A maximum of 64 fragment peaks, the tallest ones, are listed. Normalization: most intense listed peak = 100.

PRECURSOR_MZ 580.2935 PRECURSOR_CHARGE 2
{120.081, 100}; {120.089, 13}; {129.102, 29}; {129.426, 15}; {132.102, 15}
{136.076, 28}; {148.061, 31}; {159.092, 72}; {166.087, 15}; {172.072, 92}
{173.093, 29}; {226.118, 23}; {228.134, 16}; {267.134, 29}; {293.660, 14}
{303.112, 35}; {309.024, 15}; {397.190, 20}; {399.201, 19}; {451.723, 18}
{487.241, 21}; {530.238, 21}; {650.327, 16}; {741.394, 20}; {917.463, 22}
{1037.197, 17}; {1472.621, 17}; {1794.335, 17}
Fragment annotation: b1 = 172.07, y1 = 148.06, b4 = 530.24, b3 = 399.20
Best hit: (+43.01)-QLNMLQQLE
Est. probability: 90%
Modified residues: carbamylation on the N-terminus
Molecular formula: C48H82N14O17S
Bond coverage: 4 of 8
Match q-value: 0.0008
From protein: AP complex subunit sigma (NEMVEDRAFT_v1g101531, A7S269)
Residues: 134-142
Observed mass: 1158.572 Da

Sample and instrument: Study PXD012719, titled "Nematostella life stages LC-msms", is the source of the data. Sample: Nematostella vectensis. Protein cleavage by trypsin. Measured on Q Exactive. Peaks come from MaxQuant's processed lists, in which most multiply charged fragments are given as 1+.